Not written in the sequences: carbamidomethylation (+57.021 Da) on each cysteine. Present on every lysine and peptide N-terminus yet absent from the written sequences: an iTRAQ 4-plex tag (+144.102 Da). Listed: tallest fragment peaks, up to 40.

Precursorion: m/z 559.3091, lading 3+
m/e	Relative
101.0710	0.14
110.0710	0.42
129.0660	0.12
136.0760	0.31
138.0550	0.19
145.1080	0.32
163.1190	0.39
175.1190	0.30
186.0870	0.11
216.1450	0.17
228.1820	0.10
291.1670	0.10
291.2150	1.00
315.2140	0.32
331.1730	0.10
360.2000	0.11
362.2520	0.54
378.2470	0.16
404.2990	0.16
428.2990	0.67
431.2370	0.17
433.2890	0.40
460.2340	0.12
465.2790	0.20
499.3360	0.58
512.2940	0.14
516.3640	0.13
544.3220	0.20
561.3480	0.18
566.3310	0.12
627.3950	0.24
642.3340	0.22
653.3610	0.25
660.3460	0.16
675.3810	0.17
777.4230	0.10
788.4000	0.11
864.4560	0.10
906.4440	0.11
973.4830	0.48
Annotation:
291.2150,y(1)
362.2520,y(2)
433.2890,y(3)
561.3480,y(4)
777.4230,y(6)
864.4560,y(7)
216.1450,b(1)
315.2140,b(2)
428.2990,b(3)
499.3360,b(4)
627.3950,b(5)
544.3220,y(4)-NH3
186.0870,internal QG
101.0710,imm Q
145.1080,whole tag
ID: AVLAQGQSSEQAAK
Match confidence: very strong, 99%
Other possibilities: none in contention
Mods: only the fixed ones
Calculated monoisotopic mass: 1674.9144 Da
Error: -5.3 ppm
Share of listed intensity explained: 51%
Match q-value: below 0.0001
Protein's organism: Mus musculus

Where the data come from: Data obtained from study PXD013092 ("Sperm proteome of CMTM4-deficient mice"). The sample originates from Mus musculus. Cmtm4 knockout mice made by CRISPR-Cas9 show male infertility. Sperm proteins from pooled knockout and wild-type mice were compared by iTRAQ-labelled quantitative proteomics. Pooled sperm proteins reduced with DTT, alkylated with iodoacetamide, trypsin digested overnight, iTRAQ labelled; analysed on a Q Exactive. Recorded for this sample: material: sperm; itraq mix: Cmtm4 knockout and wild type. Digestion of the proteins employed trypsin. Instrument for these spectra: Q Exactive.